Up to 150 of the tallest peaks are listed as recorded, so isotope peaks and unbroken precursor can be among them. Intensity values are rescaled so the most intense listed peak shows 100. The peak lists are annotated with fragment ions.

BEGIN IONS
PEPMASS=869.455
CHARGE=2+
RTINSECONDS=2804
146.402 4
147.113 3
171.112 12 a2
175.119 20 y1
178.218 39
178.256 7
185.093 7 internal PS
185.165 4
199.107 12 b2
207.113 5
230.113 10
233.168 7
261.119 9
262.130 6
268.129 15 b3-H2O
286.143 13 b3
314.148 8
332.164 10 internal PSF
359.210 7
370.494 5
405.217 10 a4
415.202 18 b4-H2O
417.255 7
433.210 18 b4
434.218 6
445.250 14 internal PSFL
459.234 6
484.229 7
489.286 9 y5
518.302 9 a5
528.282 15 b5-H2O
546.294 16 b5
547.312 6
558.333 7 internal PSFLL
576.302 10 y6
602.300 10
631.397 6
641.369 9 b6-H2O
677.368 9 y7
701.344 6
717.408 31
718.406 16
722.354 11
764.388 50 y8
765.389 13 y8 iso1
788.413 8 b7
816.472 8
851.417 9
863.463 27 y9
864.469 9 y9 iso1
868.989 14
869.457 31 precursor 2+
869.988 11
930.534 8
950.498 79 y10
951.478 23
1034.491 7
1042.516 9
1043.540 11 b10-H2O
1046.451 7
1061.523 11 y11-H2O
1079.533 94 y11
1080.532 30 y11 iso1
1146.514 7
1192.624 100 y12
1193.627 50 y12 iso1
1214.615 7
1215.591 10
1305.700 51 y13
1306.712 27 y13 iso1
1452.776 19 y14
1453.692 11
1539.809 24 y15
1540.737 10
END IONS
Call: TPSFLLESVSTSGTVGR (prob. 99%)
PTMs: none
Calculated mass: 1736.8945 Da
Backbone bonds with an ion: 12 of 16
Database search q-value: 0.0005
Protein match: Uncharacterized protein (I4F81_001130, A0ACC3BKN8)
Order not shown by the fragments: T1-P2, G13-G16

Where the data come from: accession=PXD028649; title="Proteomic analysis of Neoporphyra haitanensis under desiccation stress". The origin of the sample is Pyropia haitanensis. Protease: trypsin. Fragmentation by HCD; spectra measured on Orbitrap Fusion Lumos.